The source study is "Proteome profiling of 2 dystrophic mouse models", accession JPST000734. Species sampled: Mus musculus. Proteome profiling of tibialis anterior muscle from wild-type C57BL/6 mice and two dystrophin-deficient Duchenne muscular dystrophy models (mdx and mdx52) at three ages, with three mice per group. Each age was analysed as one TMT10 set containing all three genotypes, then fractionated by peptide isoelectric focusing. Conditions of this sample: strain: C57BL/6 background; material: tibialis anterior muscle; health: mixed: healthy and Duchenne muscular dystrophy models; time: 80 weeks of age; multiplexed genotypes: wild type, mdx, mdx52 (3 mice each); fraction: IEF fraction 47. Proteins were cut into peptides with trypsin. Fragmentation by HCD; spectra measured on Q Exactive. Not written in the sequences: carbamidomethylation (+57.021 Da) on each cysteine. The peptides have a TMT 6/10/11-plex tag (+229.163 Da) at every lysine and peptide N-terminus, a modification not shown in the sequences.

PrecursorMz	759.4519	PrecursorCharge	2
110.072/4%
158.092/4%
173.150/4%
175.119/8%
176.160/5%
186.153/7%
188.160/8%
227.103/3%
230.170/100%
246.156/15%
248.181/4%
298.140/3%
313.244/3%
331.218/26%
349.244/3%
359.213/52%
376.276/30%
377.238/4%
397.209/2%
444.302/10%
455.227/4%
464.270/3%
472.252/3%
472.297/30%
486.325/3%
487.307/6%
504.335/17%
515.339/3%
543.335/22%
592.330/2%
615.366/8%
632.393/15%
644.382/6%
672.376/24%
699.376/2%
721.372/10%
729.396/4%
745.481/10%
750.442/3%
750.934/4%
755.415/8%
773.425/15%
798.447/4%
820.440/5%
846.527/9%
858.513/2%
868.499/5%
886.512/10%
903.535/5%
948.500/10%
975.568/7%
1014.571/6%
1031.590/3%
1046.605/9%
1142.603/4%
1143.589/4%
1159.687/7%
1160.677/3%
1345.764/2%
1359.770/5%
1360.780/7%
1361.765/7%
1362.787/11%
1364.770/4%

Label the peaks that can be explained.
mz,ion
230.170,cleaved tag
331.218,a1
359.213,b1
376.276,y1
444.302,a2
472.297,b2
486.325,y2-H2O
487.307,y2-NH3
504.335,y2
515.339,a3
543.335,b3
615.366,y3-NH3
632.393,y3
644.382,a4
672.376,b4
745.481,y4
750.442,p-H2O²⁺
750.934,p-NH3²⁺
755.415,b5-H2O
773.425,b5
846.527,y5
858.513,a6
868.499,b6-H2O
886.512,b6
975.568,y6
1014.571,b7
1046.605,y7
1159.687,y8

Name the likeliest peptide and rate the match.
ELAETLQQK (firm, 99%)
Probable second peptide in the scan: FSQEVQVPEAR, charge 2, m/z 759.91; its peaks: y1 175.119, y2 246.156, b2 464.270, y4 472.252, b3 592.330, y6 699.376, b4 721.372, y7 798.447, b5 820.440, b6 948.500